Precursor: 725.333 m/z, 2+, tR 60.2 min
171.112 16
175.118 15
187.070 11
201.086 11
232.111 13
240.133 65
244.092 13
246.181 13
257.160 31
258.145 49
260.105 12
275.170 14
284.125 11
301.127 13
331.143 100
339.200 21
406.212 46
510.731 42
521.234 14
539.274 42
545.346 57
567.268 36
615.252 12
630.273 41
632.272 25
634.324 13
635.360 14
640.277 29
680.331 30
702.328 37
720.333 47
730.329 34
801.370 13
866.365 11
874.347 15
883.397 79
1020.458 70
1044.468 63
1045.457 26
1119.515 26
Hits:
  GLC(+57.02)VHYAQDMQK	99%
Calculated monoisotopic mass: 1448.6541 Da | Bonds covered: 9 of 11 | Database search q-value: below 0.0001
Assignments:
  171.112 b2
  232.111 internal C(+57.02)V-CO
  244.092 internal QD
  257.160 y2-H2O
  258.145 y2-NH3
  260.105 internal C(+57.02)V
  275.170 y2
  301.127 internal HY
  331.143 b3
  406.212 y3
  510.731 y8++
  521.234 y4
  539.274 a5
  567.268 b5
  632.272 y5-NH3
  640.277 y10++
  702.328 y6-H2O
  720.333 y6
  730.329 b6
  801.370 b7
  866.365 y7-NH3
  883.397 y7
  1020.458 y8
  1044.468 b9
  1119.515 y9

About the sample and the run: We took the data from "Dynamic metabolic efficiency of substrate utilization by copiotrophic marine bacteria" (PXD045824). The study's record names Alteromonas macleodii and Ruegeria pomeroyi DSS-3. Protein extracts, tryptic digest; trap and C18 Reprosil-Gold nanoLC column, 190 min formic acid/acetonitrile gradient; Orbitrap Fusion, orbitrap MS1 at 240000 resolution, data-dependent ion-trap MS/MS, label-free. Sample details: strain: DSS-3; material: cells; medium: acetate. Peptides were produced with trypsin as the protease. Note that the instrument was Orbitrap Fusion.